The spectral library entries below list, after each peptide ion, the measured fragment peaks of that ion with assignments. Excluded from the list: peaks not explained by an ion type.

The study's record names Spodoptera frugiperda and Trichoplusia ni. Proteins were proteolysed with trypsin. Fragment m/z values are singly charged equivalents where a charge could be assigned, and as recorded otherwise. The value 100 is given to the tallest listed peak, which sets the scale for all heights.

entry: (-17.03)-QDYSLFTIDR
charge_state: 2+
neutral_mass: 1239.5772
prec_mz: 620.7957
data:
  120.081: 17  # imm. F
  136.076: 30  # imm. Y
  173.128: 10  # int. SL-CO
  175.119: 15  # y1
  183.113: 2  # int. SL-H2O
  201.123: 12  # int. SL
  273.119: 22  # y2-NH3
  290.145: 5  # y2
  362.133: 7  # a3
  390.131: 5  # b3
  403.231: 11  # y3
  449.165: 10  # a4
  459.152: 41  # b4-H2O
  477.164: 19  # b4
  504.279: 47  # y4
  651.347: 100  # y5
  764.429: 22  # y6
  851.461: 17  # y7
Match confidence: almost certain, 99%